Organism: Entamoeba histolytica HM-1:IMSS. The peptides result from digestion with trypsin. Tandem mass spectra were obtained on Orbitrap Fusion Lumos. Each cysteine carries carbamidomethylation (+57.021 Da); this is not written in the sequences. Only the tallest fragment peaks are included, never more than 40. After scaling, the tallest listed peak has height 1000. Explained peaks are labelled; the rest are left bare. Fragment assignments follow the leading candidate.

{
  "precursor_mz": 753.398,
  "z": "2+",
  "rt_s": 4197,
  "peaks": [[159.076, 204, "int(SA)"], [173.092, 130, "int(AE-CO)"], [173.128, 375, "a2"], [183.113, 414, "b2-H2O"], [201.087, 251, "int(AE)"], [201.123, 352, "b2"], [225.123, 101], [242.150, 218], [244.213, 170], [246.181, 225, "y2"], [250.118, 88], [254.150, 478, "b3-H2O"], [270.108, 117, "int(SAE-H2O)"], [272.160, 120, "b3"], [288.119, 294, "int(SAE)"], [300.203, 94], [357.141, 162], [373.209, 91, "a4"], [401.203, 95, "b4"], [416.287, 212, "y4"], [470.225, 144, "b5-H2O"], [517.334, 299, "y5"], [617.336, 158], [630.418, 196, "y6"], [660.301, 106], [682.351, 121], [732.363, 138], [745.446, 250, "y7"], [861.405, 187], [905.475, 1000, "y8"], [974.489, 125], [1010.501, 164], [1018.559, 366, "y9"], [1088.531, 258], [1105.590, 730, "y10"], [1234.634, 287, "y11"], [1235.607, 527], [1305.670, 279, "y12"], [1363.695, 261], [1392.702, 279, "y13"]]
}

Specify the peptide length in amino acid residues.
A total of 14 residues.

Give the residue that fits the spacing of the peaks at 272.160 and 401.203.
Gap: 129.043 | Match: glutamate (E) | Residue mass: 129.043

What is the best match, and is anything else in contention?
ISAESICDITGIVK (confidence 99%)
Another precursor seems to contribute: IQAELDEVKFNLEDVTNQR (3+, m/z 754.39): 242.150 b2; 617.336 y5; 732.363 y6; 861.405 y7; 974.489 y8; 1088.531 y9; 1235.607 y10; 1363.695 y11